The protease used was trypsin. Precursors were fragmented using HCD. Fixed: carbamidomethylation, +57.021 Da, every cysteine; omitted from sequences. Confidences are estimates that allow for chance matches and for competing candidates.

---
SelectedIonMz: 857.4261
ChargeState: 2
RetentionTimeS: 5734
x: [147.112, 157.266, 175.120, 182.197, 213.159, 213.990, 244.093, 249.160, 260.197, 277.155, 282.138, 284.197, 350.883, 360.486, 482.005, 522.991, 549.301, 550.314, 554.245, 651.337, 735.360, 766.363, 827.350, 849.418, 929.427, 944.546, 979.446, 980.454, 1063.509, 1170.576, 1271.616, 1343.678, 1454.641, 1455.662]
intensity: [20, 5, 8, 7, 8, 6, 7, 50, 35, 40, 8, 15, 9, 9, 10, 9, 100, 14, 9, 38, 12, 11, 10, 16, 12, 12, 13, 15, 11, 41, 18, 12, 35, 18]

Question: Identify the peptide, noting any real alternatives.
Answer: KNEATGALYDFEDIK
Probability correct: 90%
Not ruled out: -

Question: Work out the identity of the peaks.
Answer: 147.112 (y1), 260.197 (y2), 651.337 (y5), 766.363 (y6), 929.427 (y7), 1063.509 (b10), 1170.576 (y10), 1271.616 (y11), 1454.641 (b13)